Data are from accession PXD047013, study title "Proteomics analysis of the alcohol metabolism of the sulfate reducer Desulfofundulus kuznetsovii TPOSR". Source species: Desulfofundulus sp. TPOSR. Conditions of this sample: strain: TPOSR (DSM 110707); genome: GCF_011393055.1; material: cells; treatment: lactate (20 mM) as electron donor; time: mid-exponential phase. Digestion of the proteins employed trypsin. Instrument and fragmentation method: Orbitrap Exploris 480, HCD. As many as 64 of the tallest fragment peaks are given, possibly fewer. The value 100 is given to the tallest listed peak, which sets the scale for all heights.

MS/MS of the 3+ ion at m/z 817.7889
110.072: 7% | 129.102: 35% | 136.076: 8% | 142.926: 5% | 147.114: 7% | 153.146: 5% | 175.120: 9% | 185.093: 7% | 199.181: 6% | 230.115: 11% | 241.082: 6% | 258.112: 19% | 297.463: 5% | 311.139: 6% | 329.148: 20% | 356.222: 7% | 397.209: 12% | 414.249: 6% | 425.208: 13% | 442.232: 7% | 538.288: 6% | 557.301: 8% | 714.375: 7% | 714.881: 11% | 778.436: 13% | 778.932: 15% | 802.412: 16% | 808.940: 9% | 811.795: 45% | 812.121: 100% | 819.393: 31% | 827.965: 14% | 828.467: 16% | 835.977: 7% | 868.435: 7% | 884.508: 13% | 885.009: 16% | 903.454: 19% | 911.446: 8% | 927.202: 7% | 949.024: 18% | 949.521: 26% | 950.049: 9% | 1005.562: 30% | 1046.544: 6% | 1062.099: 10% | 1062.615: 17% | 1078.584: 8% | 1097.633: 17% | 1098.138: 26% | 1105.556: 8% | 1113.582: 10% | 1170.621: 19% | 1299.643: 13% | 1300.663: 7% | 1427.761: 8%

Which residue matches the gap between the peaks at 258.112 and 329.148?
Difference 71.036, in line with alanine (A) (residue mass 71.037).

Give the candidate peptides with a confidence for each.
QEAILEIVKKEGPITGEQIAER (0.99)

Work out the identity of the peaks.
175.120 [y1] | 802.412 [y7] | 903.454 [y8] | 1113.582 [y10] | 557.301 [y10++] | 1170.621 [y11] | 1299.643 [y12] | 1427.761 [y13] | 714.375 [y13++] | 778.436 [y14++] | 827.965 [y15++] | 884.508 [y16++] | 949.024 [y17++] | 1005.562 [y18++] | 1062.099 [y19++] | 1097.633 [y20++] | 258.112 [b2] | 329.148 [b3] | 442.232 [b4] | 241.082 [b2-NH3] | 311.139 [b3-H2O] | 425.208 [b4-NH3] | 538.288 [b5-NH3] | 230.115 [a2] | 811.795 [precursor-H2O+++] | 812.121 [precursor-NH3+++] | 356.222 [int. ILE] | 397.209 [int. EGPI] | 714.881 [y13++ M+1] | 778.932 [y14++ M+1] | 828.467 [y15++ M+1] | 885.009 [y16++ M+1] | 949.521 [y17++ M+1] | 1098.138 [y20++ M+1]

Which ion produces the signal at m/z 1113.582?
Peak m/z 1113.582 -> y10: the last 10 residues (PITGEQIAER), charge 1+.

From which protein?
CBS domain-containing protein (GFC01_02855, A0A6N7IMK7, Desulfofundulus thermobenzoicus), residues 7 to 28 (shared; other genes: 1).

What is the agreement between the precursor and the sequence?
m/z calculated: 817.7866. Resulting error: +2.8 ppm.